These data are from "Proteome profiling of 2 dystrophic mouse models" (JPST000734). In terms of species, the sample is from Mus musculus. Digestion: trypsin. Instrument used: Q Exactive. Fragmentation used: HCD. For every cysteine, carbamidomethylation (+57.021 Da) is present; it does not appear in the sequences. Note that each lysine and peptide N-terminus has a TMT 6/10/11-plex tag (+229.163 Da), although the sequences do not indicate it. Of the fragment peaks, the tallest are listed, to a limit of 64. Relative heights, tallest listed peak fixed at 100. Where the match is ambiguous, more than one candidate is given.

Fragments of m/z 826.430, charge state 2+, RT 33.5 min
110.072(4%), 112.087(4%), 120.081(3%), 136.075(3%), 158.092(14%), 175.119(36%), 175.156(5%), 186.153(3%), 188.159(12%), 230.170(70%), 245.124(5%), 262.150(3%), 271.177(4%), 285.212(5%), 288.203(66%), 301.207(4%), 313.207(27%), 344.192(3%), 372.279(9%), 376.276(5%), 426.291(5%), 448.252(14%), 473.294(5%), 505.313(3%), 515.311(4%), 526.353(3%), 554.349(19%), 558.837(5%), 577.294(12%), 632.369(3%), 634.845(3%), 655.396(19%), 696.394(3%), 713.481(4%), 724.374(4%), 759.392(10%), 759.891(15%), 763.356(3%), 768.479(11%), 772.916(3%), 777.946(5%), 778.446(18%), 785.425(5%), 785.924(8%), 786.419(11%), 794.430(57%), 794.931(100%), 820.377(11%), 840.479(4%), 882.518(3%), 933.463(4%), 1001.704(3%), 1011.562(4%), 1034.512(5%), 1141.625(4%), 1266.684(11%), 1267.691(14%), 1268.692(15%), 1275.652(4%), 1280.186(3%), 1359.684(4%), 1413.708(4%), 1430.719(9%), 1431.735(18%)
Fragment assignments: [(175.119, "y1 +R"), (262.150, "y2 +S"), (448.252, "y4 +SV"), (577.294, "y5 +E"), (763.356, "y7 +GE"), (820.377, "y8 +G"), (933.463, "y9 +L"), (1034.512, "y10 +T"), (1275.652, "y12 +LQ"), (158.092, "y1-NH3"), (245.124, "y2-NH3"), (344.192, "y3-NH3"), (426.291, "b2-CH4SO"), (554.349, "b3-CH4SO"), (655.396, "b4-CH4SO"), (768.479, "b5-CH4SO"), (882.518, "b7-CH4SO"), (1011.562, "b8-CH4SO"), (794.430, "precursor-CH4SO^2+"), (112.087, "R-NH3 immonium"), (230.170, "cleaved tag"), (794.931, "precursor-CH4SO^2+ isotope")]
Rank 1: M(+15.99)LQTLGGEESVSR (secure, 99%)
Modified residues: oxidation on M1
Intensity explained: 54%
Protein match: General transcription factor 3C polypeptide 5 (Gtf3c5, Q8R2T8)
Taxon: Mus musculus
Neutral mass: 1650.845 Da
Order not shown by the fragments: L2-Q3, G7-E8, S10-V11